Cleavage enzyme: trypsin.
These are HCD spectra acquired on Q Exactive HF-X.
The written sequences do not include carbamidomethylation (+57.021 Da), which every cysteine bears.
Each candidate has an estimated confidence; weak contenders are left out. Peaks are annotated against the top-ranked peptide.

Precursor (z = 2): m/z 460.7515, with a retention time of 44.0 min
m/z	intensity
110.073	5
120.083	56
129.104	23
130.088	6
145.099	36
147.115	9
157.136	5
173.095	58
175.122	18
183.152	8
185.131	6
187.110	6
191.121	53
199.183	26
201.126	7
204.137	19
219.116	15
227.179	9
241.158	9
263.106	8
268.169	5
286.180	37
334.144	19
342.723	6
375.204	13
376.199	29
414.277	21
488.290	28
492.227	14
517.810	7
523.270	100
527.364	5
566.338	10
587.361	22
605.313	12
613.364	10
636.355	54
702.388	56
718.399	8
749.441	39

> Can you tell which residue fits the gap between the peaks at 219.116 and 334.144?
The observed gap, 115.028, agrees with the residue mass of aspartate (D), 115.027.

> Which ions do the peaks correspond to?
y1 175.12
y3 375.20
y4 488.29
y5 587.36
y6 702.39
b2 219.12
b3 334.14
a2 191.12
immonium F 120.08

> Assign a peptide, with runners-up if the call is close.
#1 AFDVLAER - 0.99